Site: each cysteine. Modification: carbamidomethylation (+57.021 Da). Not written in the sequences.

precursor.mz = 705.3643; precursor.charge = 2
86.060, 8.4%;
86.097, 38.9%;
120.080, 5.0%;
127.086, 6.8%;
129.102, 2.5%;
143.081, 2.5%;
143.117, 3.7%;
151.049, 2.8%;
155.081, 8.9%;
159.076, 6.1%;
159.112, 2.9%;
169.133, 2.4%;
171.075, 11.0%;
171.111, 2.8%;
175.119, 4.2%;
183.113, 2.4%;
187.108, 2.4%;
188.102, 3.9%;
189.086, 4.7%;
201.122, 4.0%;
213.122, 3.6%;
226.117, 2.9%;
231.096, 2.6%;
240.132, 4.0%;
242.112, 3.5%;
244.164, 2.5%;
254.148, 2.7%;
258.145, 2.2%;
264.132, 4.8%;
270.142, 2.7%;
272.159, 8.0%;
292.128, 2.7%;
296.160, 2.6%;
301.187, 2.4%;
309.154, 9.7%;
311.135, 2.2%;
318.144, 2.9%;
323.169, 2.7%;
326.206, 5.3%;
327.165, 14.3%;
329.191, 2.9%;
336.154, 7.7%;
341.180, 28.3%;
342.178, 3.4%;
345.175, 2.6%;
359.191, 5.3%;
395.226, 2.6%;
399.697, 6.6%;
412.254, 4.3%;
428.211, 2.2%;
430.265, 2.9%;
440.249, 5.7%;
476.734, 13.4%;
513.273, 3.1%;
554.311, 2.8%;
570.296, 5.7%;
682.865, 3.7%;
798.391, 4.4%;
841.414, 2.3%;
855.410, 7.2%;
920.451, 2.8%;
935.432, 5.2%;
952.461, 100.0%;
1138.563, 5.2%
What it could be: {"TGISVPGPMGPSGPR": "very strong, 99%"}
Calculated monoisotopic mass: 1408.7133 Da | Mass error: +0.5 ppm | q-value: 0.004 | Neutral mass: 1408.714 Da | Residues whose order the peaks leave open: T1-G2, P8-M9, P11-S12, G13-P14
What each peak is:
86.10 → immonium L/I
127.09 → internal-PG-CO
143.12 → internal-GI-CO
155.08 → internal-PG
159.08 → b2
159.11 → internal-SV-CO
171.11 → internal-GI
175.12 → y1
183.11 → internal-IS-H2O
187.11 → internal-SV
201.12 → internal-IS
240.13 → internal-GIS-H2O
242.11 → internal-GPS
244.16 → a3
254.15 → b3-H2O
258.15 → internal-GIS
272.16 → b3
329.19 → y3
341.18 → b4-H2O
359.19 → b4
399.70 → y8++
428.21 → y9++
440.25 → b5-H2O
476.73 → y10++
513.27 → y5
570.30 → y6
798.39 → y8
855.41 → y9
935.43 → y10-NH3
952.46 → y10

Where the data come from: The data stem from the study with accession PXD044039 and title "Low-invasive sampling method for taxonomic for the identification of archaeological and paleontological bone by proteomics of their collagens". Conditions of this sample: material: bone. Proteolytic enzyme: trypsin. Which instrument? Q Exactive Plus.